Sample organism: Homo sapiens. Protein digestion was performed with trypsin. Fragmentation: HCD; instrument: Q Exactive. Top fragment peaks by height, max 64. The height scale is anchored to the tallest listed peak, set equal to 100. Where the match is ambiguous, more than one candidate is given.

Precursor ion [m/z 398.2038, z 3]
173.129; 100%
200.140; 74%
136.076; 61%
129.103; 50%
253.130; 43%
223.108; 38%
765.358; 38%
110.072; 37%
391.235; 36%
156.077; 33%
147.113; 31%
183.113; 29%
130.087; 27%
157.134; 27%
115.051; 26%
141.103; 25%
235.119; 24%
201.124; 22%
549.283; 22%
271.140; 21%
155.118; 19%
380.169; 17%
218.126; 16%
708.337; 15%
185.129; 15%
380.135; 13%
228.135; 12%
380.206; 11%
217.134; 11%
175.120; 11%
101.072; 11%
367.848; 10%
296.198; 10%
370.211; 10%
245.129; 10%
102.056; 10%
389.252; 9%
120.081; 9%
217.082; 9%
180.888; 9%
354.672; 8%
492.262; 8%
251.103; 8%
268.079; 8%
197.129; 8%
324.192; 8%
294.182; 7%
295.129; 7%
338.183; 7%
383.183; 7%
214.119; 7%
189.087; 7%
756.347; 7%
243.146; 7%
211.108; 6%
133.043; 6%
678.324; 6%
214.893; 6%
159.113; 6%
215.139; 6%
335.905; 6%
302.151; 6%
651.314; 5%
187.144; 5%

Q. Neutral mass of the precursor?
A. In daltons, 1191.590, from (m/z − 1.00728) × 3.

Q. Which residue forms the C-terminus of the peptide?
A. Lysine [K].

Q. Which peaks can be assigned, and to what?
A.
| m/z | ion |
|---|---|
| 102.056 | E immonium |
| 129.103 | y1-H2O+ |
| 130.087 | y1-NH3+ |
| 133.043 | C(cam) immonium |
| 147.113 | y1+ |
| 200.140 | a2+ |
| 211.108 | b2-NH3+ |
| 228.135 | b2+ |
| 383.183 | y5++ |
| 389.252 | y2+ |
| 549.283 | y3+ |
| 678.324 | y4+ |
| 765.358 | y5+ |

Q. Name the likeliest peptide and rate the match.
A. NLTVSEC[Carbamidomethyl]K[GG]K
Probability: 99%

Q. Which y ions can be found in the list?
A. y1, y2, y3, y4 and y5.

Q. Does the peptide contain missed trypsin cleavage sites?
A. No missed sites.

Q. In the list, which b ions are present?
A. b2.